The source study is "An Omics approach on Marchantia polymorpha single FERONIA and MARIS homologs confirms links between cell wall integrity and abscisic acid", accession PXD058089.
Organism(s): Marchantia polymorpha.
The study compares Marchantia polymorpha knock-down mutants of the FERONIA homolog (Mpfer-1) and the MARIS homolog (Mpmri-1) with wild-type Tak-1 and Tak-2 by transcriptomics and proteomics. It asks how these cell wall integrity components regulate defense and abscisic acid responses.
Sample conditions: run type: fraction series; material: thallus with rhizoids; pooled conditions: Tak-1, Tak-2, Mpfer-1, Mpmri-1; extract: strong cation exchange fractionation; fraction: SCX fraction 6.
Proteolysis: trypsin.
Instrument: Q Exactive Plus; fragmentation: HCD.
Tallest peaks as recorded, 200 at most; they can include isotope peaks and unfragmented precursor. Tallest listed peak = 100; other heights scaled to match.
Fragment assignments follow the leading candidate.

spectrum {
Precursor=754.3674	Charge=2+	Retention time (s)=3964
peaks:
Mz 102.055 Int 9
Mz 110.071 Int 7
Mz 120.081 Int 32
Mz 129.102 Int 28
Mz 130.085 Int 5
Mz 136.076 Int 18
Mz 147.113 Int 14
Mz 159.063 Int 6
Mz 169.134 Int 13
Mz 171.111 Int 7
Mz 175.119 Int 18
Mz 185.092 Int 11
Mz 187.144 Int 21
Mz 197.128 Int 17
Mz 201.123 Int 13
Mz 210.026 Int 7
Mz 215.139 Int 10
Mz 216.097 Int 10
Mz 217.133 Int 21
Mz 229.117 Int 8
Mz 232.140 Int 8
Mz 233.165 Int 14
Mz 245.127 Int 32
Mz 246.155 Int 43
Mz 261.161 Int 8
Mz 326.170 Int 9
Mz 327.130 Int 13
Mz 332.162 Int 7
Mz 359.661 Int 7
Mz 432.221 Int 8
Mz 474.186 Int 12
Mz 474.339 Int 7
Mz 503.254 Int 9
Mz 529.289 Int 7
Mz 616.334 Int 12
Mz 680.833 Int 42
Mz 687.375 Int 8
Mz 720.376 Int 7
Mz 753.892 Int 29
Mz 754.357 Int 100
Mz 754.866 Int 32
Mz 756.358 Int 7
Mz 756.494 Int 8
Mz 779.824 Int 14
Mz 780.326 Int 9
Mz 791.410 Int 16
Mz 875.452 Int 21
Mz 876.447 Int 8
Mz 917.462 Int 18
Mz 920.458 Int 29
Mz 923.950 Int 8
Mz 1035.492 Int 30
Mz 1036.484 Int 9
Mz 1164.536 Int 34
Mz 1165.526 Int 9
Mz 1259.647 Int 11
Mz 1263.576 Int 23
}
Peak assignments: 754.36 = precursor++, 246.16 = y(2), 680.83 = y(13)++, 1164.54 = y(11), 120.08 = immonium F, 245.13 = b(2), 1035.49 = y(10), 1263.58 = y(12), 217.13 = a(2), 875.45 = y(9), 175.12 = y(1), 197.13 = int PV, 169.13 = int PV-CO, 201.12 = int VE-CO, 616.33 = y(6), 102.06 = immonium E, 503.25 = y(5), 326.17 = int PVE, 229.12 = int VE, 687.38 = y(7), 432.22 = y(4)
Best hit: FPVEC[+57.0215]STALAADAR
Probability correct: 0.99
Competing matches: none in contention
Modifications: carbamidomethylation on C5
Error: +4.4 ppm
Bonds covered: 11 of 13
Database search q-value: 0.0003
Order taken from the database: S6-T7, A11-D12